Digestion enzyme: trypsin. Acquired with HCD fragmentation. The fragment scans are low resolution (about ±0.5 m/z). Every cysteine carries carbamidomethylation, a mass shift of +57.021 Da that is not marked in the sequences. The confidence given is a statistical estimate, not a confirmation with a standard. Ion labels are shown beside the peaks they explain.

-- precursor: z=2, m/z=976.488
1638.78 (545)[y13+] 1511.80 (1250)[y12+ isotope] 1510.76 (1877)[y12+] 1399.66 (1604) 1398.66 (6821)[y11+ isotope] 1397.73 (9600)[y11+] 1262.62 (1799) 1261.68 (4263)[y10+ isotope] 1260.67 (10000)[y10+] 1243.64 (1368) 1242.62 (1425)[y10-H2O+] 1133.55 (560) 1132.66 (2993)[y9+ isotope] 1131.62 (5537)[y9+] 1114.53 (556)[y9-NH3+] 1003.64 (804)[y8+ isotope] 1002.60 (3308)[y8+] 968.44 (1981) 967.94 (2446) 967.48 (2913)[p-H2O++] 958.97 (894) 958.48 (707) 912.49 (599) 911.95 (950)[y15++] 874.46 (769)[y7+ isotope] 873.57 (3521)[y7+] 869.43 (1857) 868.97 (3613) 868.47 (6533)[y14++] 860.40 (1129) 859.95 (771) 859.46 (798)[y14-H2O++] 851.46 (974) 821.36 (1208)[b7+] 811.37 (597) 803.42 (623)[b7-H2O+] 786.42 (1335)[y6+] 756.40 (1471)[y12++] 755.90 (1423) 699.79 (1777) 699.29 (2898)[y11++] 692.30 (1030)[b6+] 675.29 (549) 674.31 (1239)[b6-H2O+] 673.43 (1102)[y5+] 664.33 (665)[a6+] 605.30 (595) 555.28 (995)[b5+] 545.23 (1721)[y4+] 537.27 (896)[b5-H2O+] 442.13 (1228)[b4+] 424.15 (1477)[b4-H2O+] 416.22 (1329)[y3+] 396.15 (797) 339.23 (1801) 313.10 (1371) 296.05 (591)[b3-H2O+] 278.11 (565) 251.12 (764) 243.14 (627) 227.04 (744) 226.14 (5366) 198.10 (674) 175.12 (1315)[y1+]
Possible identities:
1. ESPQLHEEESLKEQLR | high
PTMs: none | Monoisotopic mass: 1950.9647 Da | Cleavages seen: 14 of 15 | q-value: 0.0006 | Precursor neutral mass: 1950.961 Da | Peptide ends: one end was not made by the enzyme | Order not shown by the fragments: Q14-L15